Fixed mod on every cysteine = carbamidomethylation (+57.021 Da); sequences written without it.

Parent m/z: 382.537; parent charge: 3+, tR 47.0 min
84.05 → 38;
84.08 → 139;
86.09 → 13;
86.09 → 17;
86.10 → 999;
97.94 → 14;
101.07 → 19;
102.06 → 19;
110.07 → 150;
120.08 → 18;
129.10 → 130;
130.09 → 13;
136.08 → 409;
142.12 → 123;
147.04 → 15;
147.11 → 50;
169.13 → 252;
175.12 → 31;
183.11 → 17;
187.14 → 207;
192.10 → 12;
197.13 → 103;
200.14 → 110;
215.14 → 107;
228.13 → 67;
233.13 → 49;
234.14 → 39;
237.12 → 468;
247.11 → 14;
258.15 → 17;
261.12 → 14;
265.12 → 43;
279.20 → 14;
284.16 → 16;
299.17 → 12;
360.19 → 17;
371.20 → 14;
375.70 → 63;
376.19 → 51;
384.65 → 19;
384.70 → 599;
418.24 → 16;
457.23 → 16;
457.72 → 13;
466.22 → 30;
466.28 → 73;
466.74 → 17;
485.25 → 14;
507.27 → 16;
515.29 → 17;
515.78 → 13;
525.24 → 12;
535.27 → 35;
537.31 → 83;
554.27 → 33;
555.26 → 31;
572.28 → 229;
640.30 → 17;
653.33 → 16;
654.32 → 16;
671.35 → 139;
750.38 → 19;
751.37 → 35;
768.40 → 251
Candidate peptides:
#1 ITYPVSNHSK (0.99)
Elemental formula: C51H80N14O16
Theoretical neutral mass: 1144.5877 Da
Matched intensity: 80%
Backbone bonds with an ion: 8 of 9
Protein: Malate synthase (NEMVEDRAFT_v1g160432, A7RM90)
Residues: 62-71
Species: Nematostella vectensis
Stretches of unproven order: I1-T2
Labelled peaks:
ion	m/z
imm(K-NH3)	84.08
imm(L/I)	86.10
imm(H)	110.07
y1-H2O	129.10
y1-NH3	130.09
imm(Y)	136.08
y1	147.11
a2	187.14
b2-H2O	197.13
b2	215.14
int. YP-CO	233.13
y2	234.14
int. TY-CO	237.12
int. TY-H2O	247.11
int. YP	261.12
int. TY	265.12
int. PVS	284.16
b3-H2O	360.19
y3	371.20
y7-H2O++	375.70
y7-NH3++	376.19
y7++	384.70
y8-H2O++	457.23
y8-NH3++	457.72
y4	485.25
int. PVSNH	535.27
y5-H2O	554.27
y5-NH3	555.26
y5	572.28
y6-H2O	653.33
y6-NH3	654.32
y6	671.35
y7-NH3	751.37
y7	768.40

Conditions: Material from Nematostella vectensis was analysed. Enzyme: trypsin. Instrument = Q Exactive; fragmentation = HCD.